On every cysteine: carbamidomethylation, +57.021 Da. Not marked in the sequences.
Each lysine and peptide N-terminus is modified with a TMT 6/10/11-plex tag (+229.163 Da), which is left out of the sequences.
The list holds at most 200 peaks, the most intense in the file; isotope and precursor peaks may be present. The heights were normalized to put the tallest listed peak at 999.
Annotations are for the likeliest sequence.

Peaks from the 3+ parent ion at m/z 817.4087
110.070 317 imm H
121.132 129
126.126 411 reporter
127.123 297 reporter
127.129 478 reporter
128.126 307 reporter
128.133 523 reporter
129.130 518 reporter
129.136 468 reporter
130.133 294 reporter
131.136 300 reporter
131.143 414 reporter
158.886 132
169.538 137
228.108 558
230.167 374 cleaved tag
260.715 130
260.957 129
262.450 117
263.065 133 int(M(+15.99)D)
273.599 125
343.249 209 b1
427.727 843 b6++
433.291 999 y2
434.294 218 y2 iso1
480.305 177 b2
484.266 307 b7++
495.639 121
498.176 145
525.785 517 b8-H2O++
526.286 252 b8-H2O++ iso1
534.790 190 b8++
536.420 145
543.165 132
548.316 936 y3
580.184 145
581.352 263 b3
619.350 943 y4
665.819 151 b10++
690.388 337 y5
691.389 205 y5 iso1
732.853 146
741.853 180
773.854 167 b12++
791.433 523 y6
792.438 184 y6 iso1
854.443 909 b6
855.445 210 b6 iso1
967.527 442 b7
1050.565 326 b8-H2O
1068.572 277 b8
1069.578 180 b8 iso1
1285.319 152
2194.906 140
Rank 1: LHTTGDLTM(+15.99)DTDLTAAN(+0.98)GK
Probability correct: 99%
Next best: n/a
Modifications: oxidation on M9 and deamidation on N17
Chemical formula: C97[13C]8H174N24[15N]2O38S
Error: -15.1 ppm
Share of listed intensity explained: 84%
Backbone bonds with an ion: 13 of 18
Neutral mass: 2449.204 Da
Residues whose order the peaks leave open: T4-D6, M9-D10, T11-D12, G18-K19

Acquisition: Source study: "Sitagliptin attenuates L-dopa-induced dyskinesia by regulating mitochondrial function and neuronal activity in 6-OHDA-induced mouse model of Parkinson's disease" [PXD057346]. Biological source: Mus musculus. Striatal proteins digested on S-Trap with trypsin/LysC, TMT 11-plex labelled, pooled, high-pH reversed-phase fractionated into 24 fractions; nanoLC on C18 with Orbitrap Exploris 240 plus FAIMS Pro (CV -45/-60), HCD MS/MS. Conditions of this sample: run type: fraction series; material: striatum; mixed conditions: vehicle + L-dopa and sitagliptin + L-dopa; fraction: fraction 05. The peptides result from digestion with trypsin. The fragmentation method was HCD, and the measurements were made on Orbitrap Exploris 240.